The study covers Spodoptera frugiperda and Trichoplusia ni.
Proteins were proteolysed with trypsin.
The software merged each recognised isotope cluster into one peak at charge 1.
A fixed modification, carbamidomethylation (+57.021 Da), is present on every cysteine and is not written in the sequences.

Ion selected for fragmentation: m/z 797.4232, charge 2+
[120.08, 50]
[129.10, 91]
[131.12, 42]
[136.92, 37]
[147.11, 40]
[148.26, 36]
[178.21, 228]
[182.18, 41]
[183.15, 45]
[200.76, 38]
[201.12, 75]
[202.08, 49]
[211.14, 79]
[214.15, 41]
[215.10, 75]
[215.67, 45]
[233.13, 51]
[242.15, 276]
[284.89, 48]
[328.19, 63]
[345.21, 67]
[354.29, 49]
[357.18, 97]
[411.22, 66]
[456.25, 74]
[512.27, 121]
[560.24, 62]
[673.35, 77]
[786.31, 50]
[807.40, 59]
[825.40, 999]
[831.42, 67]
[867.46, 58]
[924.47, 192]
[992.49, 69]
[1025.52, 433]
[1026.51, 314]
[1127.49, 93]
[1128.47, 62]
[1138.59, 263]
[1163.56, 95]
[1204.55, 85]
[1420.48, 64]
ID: VDLQITVPSETYTK
Estimated confidence: confident
Alternative assignments: none
Formula: C71H116N16O25; Monoisotopic mass: 1592.8298 Da; Precursor mass error: +1.3 ppm; Intensity explained: 59%; Bond coverage: 9 of 13; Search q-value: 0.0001; Precursor neutral mass: 1592.832 Da; Residues the ladder does not order: V1-D2, P8-E10, Y12-T13
Fragment annotation: 825.40 = y7+, 1025.52 = y9+, 242.15 = internal-LQ, 1138.59 = y10+, 924.47 = y8+, 512.27 = y4+, 357.18 = internal-DLQ, 129.10 = y1-H2O+, 201.12 = internal-TV, 215.10 = b2+, 456.25 = b4+, 411.22 = y3+, 328.19 = b3+, 214.15 = internal-LQ-CO, 147.11 = y1+